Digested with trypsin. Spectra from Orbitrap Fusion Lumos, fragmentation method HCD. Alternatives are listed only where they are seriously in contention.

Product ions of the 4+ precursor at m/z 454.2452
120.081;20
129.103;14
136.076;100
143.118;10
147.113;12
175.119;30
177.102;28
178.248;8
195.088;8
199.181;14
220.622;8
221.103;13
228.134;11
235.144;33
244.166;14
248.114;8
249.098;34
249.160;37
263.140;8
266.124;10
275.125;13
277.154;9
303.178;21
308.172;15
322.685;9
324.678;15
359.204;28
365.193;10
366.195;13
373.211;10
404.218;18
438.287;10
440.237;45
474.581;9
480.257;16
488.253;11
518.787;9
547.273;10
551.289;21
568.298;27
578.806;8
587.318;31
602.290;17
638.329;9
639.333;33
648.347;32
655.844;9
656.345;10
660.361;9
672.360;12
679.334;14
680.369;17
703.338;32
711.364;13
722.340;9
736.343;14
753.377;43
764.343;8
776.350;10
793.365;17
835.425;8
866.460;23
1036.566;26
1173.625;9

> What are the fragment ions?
{"imm(Y)": 136.08, "y3": 440.24, "y6": 753.38, "a2": 249.16, "int. YV-CO": 235.14, "y5": 639.33, "y10^2": 587.32, "y1": 175.12, "y4": 568.30, "y9": 1036.57, "y7": 866.46, "y2": 303.18, "y12^3": 480.26, "int. HGI": 308.17, "y6-NH3": 736.34, "int. HH": 275.13, "y12-NH3^2": 711.36, "int. VQ": 228.13, "int. QH": 266.12, "int. VQH": 365.19, "y11^2 13C": 656.35, "y10": 1173.63, "y11^2": 655.84, "b2": 277.15, "y9^2": 518.79, "int. HG": 195.09, "int. YV": 263.14, "y10-NH3^2": 578.81, "y3^2": 220.62, "b7": 835.43}

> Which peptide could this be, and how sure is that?
IYVQHHGILNAQHQR - 99%